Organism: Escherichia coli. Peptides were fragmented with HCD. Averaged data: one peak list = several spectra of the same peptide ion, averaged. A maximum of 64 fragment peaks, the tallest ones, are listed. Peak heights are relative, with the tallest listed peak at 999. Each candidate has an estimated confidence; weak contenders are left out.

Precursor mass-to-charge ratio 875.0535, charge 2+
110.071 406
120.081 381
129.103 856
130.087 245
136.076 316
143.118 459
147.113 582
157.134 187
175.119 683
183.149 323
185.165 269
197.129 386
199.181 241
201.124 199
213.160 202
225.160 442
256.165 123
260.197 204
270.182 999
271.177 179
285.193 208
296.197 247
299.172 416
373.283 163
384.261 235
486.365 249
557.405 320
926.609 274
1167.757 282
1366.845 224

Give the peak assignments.
y1 (147.113), y2 (260.197), y3 (373.283), y4 (486.365), y5 (557.405), y9 (926.609), y12 (1167.757), y15 (1366.845), b3 (270.182), y1-H2O (129.103), y1-NH3 (130.087), a2 (143.118), internal-ALA (256.165), internal-GGI[Methyl]G (299.172)

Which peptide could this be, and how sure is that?
VAVLGAAGGI[Methyl]GQALALLLK - 99%

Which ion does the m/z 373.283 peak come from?
m/z 373.283 is assigned as y3, that is, the last 3 residues (LLK), charge 1+.